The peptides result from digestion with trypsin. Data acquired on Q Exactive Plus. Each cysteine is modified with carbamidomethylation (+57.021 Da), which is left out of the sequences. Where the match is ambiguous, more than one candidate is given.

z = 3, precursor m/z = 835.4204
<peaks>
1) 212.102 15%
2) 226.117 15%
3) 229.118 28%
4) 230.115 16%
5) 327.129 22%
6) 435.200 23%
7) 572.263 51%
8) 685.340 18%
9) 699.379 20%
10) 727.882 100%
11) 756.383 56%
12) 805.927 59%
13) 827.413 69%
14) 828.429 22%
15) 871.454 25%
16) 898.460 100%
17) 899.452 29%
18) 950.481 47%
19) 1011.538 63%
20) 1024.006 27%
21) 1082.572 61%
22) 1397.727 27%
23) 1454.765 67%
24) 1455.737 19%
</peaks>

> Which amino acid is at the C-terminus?
Lysine, written K.

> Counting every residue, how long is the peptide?
Length: 25 residues.

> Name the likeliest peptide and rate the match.
LDAGTFGTMGVGPAFAIAAALHCQK - 99%

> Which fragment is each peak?
727.882 = y14++, 898.460 = y8, 827.413 = y7, 1454.765 = y14, 1011.538 = y9, 1082.572 = y10, 805.927 = y16++, 756.383 = y6, 572.263 = y4, 950.481 = y19++, 229.118 = b2, 1024.006 = y20++, 1397.727 = y13, 871.454 = y17++, 435.200 = y3, 699.379 = y13++, 685.340 = y5, 230.115 = AGT internal, 226.117 = GPA internal, 212.102 = AGT-H2O internal

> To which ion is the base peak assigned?
The peak at m/z 727.882 is the ion y14++, which here means the last 14 residues (GPAFAIAAALHCQK), charge 2+.